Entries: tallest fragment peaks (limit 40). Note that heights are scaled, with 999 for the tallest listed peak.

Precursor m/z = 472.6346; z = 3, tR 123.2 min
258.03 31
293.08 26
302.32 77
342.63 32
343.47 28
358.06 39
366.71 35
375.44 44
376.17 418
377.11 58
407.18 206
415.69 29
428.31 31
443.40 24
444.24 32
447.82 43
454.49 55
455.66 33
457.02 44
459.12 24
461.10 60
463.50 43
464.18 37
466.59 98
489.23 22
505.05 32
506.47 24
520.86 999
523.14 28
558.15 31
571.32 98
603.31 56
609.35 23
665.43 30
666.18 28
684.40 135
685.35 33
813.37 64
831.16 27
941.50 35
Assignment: (tmt)-DLLLEQVK(tmt) (fair) / (tmt)-EVLLEVQK(tmt) (speculative)
Neutral mass: 1414.882 Da
Ion assignments for the leading candidate: 520.86 b7(2+), 376.17 y1, 407.18 b5(2+), 684.40 b4, 466.59 precursor-H2O(3+), 571.32 b3, 813.37 b5, 377.11 y1+i, 603.31 y3, 941.50 b6, 366.71 y4(2+), 685.35 b4+i, 342.63 b4(2+)

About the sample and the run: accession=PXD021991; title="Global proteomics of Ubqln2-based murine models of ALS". The study's record names Homo sapiens and Mus musculus. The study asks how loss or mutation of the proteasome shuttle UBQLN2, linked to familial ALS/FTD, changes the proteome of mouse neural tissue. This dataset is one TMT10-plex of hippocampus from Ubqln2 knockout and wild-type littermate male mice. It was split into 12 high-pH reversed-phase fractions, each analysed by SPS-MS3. Conditions of this sample: material: hippocampus; tmt channels: Ubqln2 knockout and wild type littermates mixed; method: TMT10-plex SPS-MS3, Orbitrap Fusion; fraction: 8. The protease used was trypsin. Fragmented by CID. Fragments were measured at unit resolution, so match them within 0.5 m/z.